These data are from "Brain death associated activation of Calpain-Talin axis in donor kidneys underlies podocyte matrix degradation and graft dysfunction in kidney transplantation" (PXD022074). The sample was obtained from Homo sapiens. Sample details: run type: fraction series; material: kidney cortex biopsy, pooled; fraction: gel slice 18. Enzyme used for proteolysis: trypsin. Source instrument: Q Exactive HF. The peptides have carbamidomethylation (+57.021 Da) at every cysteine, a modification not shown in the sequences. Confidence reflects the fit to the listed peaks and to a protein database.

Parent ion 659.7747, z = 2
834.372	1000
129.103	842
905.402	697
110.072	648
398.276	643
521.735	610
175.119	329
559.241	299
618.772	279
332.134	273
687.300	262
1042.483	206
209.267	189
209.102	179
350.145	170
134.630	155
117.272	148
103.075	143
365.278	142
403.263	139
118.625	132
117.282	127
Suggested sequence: EM[Oxidation]HAFQCSHR
Assignment confidence: firm
Formula: C53H79N19O17S2
Calculated mass: 1317.5343 Da
Backbone bonds with an ion: 6 of 9
Protein match: Phenazine biosynthesis-like domain-containing protein (PBLD, P30039)
Observed mass: 1317.535 Da
Stretches of unproven order: E1-M2, C7-H9
Fragment annotation:
- imm H, 110.072
- y1, 175.119
- int. HA, 209.102
- b3-CH4SO, 350.145
- y8^2, 521.735
- y4, 559.241
- y5, 687.300
- y6, 834.372
- y7, 905.402